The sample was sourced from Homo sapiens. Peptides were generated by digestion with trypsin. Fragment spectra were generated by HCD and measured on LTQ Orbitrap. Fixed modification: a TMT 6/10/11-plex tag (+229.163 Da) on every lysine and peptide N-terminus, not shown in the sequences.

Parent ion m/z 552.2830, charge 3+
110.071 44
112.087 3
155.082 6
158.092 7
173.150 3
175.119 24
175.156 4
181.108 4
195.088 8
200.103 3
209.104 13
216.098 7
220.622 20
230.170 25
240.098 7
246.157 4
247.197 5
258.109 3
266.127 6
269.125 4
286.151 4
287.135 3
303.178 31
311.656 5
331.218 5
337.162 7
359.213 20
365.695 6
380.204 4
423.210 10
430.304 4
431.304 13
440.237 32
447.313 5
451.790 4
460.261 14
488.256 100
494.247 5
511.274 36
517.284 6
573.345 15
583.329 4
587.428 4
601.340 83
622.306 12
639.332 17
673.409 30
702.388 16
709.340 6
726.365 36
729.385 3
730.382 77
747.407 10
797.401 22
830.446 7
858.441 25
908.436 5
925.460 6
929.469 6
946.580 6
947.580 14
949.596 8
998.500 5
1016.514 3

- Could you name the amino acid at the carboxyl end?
  R (arginine).

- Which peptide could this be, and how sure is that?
  EELEQASQAHGAR
Posterior probability: 99%

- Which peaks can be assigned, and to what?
  H immonium = 110.071, R-NH3 immonium = 112.087, y1-NH3+ = 158.092, y1+ = 175.119, internal AH-CO = 181.108, internal HG = 195.088, internal QA = 200.103, internal AH = 209.104, internal SQ = 216.098, y4++ = 220.622, intact tag = 230.170, internal EQ-H2O = 240.098, y2+ = 246.157, internal EQ = 258.109, internal AHG = 266.127, internal QAS-H2O = 269.125, y3-NH3+ = 286.151, internal QAS = 287.135, y3+ = 303.178, y6-NH3++ = 311.656, a1+ = 331.218, internal QAH = 337.162, b1+ = 359.213, y4-NH3+ = 423.210, y4+ = 440.237, a2+ = 460.261, b2+ = 488.256, y5-NH3+ = 494.247, y5+ = 511.274, a3+ = 573.345, b3-H2O+ = 583.329, b3+ = 601.340, y6-NH3+ = 622.306, y6+ = 639.332, a4+ = 702.388, y7-NH3+ = 709.340, y7+ = 726.365, b4+ = 730.382, y8+ = 797.401, a5+ = 830.446, b5+ = 858.441, y9-NH3+ = 908.436, y9+ = 925.460, b6+ = 929.469, b7-H2O+ = 998.500, b7+ = 1016.514

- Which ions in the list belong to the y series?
  y1, y2, y3, y4, y5, y6, y7, y8 and y9.

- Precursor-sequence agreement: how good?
  The mass error is -0.1 ppm, as the calculated m/z is 552.2831.

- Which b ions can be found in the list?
  b1, b2, b3, b4, b5, b6 and b7.